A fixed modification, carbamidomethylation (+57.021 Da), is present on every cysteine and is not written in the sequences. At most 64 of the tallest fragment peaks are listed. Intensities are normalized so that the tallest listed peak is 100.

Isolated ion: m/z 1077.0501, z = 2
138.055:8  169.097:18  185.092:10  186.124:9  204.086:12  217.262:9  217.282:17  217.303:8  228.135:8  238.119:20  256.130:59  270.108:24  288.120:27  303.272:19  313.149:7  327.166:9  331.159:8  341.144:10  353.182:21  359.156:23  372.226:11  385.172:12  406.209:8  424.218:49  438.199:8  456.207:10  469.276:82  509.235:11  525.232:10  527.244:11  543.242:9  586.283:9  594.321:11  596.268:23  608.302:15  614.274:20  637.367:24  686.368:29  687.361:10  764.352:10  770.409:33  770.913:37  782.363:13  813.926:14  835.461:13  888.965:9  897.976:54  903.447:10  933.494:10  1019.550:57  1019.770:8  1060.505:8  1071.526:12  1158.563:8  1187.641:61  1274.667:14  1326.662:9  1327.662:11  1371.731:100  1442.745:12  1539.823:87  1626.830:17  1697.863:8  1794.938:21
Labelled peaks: 372.23: y3 +PQK, 469.28: y4 +P, 637.37: y6 +PA, 835.46: y8 +PT, 1019.55: y10 +PS, 1187.64: y12 +PA, 594.32: y12^2, 1274.67: y13 +S, 1371.73: y14 +P, 686.37: y14^2, 1442.75: y15 +A, 1539.82: y16 +P, 770.41: y16^2, 1626.83: y17 +S, 813.93: y17^2, 1697.86: y18 +A, 1794.94: y19 +P, 897.98: y19^2, 933.49: y20^2 +A, 288.12: b3 +ESA, 359.16: b4 +A, 456.21: b5 +P, 527.24: b6 +A, 614.27: b7 +S, 782.36: b9 +PA, 888.97: y19-H2O^2, 270.11: b3-H2O, 341.14: b4-H2O, 438.20: b5-H2O, 509.24: b6-H2O, 596.27: b7-H2O, 764.35: b9-H2O, 331.16: a4, 586.28: a7, 169.10: AP internal, 185.09: SP internal, 238.12: PAS-H2O internal, 256.13: PAS internal, 327.17: SAAP internal, 353.18: PASP internal, 424.22: PASPA internal, 770.91: y16^2 iso1
Call: ESAAPASPAPSPAPSPTPAPPQK (very high)
Error: +2.6 ppm | Matched intensity: 83% | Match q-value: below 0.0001 | From protein: MAP7 domain-containing protein 1 (MAP7D1, Q3KQU3) | Location: 538-560 | Stretches of unproven order: E1-A3, P12-A13, P14-S15, P16-T17, P18-A19, P21-K23

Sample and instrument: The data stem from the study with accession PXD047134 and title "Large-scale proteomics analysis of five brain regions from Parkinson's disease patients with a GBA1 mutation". Species sampled: Homo sapiens. Sample conditions: material: brain tissue; clinical group: idiopathic Parkinson's disease. Proteins were digested with trypsin. The mass spectrometer used was Q Exactive HF, with HCD as the fragmentation method.